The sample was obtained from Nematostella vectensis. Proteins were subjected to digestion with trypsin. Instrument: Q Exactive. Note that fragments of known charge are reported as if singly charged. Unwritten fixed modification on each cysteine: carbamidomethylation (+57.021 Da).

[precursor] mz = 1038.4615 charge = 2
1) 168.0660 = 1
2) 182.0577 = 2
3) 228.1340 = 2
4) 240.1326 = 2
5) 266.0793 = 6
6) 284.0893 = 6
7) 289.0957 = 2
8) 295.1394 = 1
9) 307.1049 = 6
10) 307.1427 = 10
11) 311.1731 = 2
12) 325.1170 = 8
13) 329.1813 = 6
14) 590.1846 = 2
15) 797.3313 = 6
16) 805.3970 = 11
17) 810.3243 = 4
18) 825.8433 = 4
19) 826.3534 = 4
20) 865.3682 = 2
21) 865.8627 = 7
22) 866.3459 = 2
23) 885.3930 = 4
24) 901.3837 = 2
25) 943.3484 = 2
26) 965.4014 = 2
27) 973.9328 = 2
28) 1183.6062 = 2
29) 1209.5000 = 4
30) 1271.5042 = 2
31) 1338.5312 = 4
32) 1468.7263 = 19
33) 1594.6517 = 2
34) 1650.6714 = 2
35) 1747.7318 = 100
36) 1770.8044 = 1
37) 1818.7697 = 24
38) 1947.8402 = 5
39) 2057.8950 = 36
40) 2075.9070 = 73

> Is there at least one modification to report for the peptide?
No modification to report.

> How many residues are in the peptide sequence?
Residue count: 18.

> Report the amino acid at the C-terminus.
K, lysine.

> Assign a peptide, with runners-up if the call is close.
1. EKAPGPSAECEDLRNDCK (almost certain, 99%)

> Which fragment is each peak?
240.13  b2-H2O
307.14  y2
311.17  b3-H2O
329.18  b3
797.33  y13++
805.40  y6
825.84  y14++
865.37  y15-H2O++
865.86  y15-NH3++
885.39  b16++
901.38  y16-NH3++
965.40  b17++
973.93  y17++
1209.50  y9
1271.50  b12
1338.53  y10
1650.67  y14
1747.73  y15
1818.77  y16
2075.91  parent

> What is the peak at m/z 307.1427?
The signal at m/z 307.1427 is annotated y2: the last 2 residues (CK), charge 1+.

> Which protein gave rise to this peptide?
ShKT domain-containing protein (NEMVEDRAFT_v1g241092, A7RW24), residues 75 to 92.

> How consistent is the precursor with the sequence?
The mass error is +1.8 ppm, as the calculated m/z is 1038.4597.

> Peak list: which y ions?
y2, y6, y9, y10, y13, y14, y15, y16 and y17.